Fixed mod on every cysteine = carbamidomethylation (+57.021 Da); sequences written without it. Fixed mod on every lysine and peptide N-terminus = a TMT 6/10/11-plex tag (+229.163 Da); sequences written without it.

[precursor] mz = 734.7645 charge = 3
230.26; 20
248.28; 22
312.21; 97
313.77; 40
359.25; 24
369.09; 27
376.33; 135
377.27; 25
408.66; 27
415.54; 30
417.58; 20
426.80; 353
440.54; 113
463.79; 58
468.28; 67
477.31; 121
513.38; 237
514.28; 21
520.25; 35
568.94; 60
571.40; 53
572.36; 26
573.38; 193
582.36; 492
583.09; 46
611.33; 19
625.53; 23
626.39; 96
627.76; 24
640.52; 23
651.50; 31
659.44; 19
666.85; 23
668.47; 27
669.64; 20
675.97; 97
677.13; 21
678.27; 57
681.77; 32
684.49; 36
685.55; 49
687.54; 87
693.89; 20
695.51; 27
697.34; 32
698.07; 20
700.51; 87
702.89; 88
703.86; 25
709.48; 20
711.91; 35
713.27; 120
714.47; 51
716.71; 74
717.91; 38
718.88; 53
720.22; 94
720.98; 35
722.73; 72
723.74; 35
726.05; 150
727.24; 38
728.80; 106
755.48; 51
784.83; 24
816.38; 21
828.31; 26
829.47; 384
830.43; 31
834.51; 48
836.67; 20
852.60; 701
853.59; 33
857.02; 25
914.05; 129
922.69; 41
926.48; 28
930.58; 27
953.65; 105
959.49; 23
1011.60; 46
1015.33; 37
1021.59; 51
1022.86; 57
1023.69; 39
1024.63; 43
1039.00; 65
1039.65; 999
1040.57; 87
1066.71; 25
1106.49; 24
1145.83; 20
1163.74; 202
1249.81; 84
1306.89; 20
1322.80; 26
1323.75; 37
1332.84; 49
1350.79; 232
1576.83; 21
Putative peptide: EVLEEPLPLTPEIHK (confidence 0.99)
Mods: only the fixed ones | Chemical formula: C96[13C]8H170N20[15N]2O29 | Calculated monoisotopic mass: 2201.2713 Da | Precursor mass error: +0.2 ppm | Explained intensity: 62% | Cleavages seen: 13 of 14 | Source protein: Oncostatin-M-specific receptor subunit beta (Osmr, O70458) | Protein positions: 24-38 | Termini: one end was not made by the enzyme | Residues whose order the peaks leave open: V2-L3
Interpreted peaks: y3^2 at 313.77 | y1 at 376.33 | y1 iso1 at 377.27 | y6^2 at 477.31 | y2 at 513.38 | y2 iso1 at 514.28 | b8^2 at 568.94 | b3 at 571.40 | b3 iso1 at 572.36 | y8-H2O^2 at 573.38 | y8^2 at 582.36 | b9^2 at 625.53 | y3 at 626.39 | b10^2 at 675.97 | y10^2 at 687.54 | b4 at 700.51 | precursor-H2O^3 at 728.80 | y4 at 755.48 | b5 at 829.47 | b5 iso1 at 830.43 | y5-H2O at 834.51 | y5 at 852.60 | y5 iso1 at 853.59 | y14^2 at 922.69 | b6 at 926.48 | y6 at 953.65 | b7-H2O at 1021.59 | b7 at 1039.65 | b7 iso1 at 1040.57 | y7 at 1066.71 | y8 at 1163.74 | b9 at 1249.81 | b10-H2O at 1332.84 | b10 at 1350.79 | b12 at 1576.83

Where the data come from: The sample was prepared from Mus musculus. Biotinylated probe pulldowns from NIH3T3 cell lysates; on-bead reduction, alkylation and trypsin digestion; C18 stage-tip desalting; TMT6/TMT10 labelling or label-free; Orbitrap Eclipse with real-time search and Q Exactive HF. Sample details: strain: NIH3T3; material: cell lysate; extract: biotinylated 20(S)-hydroxycholesterol probe pulldown; method: TMT6plex labelling, real-time search. The protease used was trypsin. Fragmentation mode: CID. Fragments were measured at unit resolution, so match them within 0.5 m/z.